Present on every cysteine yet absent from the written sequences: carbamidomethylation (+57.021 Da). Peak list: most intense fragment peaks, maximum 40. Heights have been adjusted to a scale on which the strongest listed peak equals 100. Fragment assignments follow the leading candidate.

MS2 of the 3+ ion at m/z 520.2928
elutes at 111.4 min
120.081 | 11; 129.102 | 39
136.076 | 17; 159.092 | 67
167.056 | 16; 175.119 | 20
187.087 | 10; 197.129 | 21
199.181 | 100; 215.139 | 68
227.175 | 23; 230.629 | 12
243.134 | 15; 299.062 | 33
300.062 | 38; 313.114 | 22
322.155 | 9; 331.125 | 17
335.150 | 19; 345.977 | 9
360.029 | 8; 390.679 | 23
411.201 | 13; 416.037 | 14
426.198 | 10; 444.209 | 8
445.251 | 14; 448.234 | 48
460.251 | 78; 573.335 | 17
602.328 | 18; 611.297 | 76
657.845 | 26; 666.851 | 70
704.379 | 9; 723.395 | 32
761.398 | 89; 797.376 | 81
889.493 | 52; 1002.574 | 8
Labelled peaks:
y1 +R 175.119
y4 +PST 460.251
y4^2 230.629
y5 +L 573.335
y6 +M 704.379
y7 +G 761.398
y8 +K 889.493
y8^2 445.251
y9 +I 1002.574
y11^2 +NS 602.328
y12^2 +E 666.851
y13^2 +I 723.395
b2 +LI 227.175
y12-H2O^2 657.845
a2 199.181
int. IE-CO 215.139
int. IE 243.134
int. ENS-H2O 313.114
int. ENS 331.125
int. IENS 444.209
Best candidate: LIENSIKGMLPSTR
Assignment confidence: 0.99
Molecular formula: C67H119N19O21S | Calculated mass: 1557.8549 Da | Precursor error: +1.1 ppm | Bond coverage: 10 of 13 | Protein match: Large ribosomal subunit protein uL13 (rplM, Q99S51) | Protein positions: 101-114 | Precursor neutral mass: 1557.857 Da

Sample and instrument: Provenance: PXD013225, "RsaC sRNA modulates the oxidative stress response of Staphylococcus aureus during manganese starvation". The sample is from Staphylococcus aureus. Sample conditions: material: cytoplasmic proteins; method: label-free nanoLC-MS/MS. The digestion used trypsin.